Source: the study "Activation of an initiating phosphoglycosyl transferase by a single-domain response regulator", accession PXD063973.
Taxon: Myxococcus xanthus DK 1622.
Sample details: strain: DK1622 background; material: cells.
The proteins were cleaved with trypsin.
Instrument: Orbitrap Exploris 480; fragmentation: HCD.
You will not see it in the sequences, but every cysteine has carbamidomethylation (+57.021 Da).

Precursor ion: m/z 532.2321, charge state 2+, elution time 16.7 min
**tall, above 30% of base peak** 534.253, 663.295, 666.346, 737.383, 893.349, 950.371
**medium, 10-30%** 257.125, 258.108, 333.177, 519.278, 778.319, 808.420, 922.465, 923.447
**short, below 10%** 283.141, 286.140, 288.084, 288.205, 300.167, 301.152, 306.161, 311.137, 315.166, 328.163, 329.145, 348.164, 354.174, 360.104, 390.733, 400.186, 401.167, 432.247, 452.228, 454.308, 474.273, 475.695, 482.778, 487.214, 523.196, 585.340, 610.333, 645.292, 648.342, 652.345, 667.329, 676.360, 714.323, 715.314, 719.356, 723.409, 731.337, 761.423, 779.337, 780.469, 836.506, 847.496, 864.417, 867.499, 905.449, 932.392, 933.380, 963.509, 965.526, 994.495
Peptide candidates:
1. LGN[Deamidated]DEPMMR (prob. 99%)
Cleavages seen: 6 of 8
Protein match: Protein RecA 2 (recA2, P48292)
Residues: 30-38
Protein's organism: Myxococcus xanthus
Fragment ions: y2+ (306.161), y4+ (534.253), y5+ (663.295), y6+ (778.319), y7+ (893.349), y8+ (950.371), b3+ (286.140), b4+ (401.167), int GN[Deamidated]D (288.084), int N[Deamidated]DE (360.104)